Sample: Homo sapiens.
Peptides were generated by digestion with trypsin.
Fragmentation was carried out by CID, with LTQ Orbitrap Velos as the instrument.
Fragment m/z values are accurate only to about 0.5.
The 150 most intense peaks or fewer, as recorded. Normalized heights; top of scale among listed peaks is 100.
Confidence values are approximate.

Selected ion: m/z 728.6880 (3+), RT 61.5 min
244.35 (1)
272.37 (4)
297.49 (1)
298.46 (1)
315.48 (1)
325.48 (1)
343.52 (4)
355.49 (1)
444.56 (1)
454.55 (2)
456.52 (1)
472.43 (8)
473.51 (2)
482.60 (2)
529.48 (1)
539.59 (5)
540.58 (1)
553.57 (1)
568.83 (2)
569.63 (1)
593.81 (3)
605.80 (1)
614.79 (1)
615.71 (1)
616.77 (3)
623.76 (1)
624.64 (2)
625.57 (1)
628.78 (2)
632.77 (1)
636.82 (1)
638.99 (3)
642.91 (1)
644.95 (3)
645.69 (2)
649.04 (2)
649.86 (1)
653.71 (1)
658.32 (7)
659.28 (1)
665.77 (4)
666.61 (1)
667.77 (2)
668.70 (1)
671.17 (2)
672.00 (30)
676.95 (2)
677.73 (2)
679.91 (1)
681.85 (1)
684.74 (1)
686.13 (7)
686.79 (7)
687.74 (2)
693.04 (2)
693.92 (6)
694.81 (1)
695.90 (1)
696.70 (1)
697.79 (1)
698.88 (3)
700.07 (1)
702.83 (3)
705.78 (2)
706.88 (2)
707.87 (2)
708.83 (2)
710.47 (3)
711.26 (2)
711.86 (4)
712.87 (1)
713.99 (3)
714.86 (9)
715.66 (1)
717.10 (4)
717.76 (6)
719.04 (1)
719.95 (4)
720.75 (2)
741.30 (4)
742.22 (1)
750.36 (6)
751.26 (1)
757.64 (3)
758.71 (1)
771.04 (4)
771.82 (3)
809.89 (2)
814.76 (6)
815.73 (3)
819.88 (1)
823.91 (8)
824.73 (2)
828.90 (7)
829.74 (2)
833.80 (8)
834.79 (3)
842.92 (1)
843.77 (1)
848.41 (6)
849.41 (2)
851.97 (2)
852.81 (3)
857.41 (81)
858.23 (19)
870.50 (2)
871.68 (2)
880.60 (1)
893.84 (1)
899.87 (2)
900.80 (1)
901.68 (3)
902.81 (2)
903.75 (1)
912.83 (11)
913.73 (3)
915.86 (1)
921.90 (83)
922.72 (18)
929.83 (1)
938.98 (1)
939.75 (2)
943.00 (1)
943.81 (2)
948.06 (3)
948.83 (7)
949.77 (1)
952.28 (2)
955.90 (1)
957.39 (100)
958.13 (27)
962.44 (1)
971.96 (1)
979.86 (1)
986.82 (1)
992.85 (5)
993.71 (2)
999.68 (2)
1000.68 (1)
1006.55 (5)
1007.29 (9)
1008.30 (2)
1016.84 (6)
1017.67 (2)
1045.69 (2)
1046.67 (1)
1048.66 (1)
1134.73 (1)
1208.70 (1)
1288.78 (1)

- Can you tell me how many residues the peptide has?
  Its length is 20 residues.

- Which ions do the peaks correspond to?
  957.39  y17++
921.90  y16++
857.41  y15++
912.83  y16-H2O++
714.86  y12++
472.43  b5
828.90  y14++
686.13  b13++
1016.84  b19++
539.59  y5
272.37  b3
343.52  b4
901.68  y8
757.64  b8
473.51  b5 13C
540.58  y5 13C
758.71  b8 13C

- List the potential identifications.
  GDVAEGDLIEHFSQFGTVEK(+6)
Certainty: 99%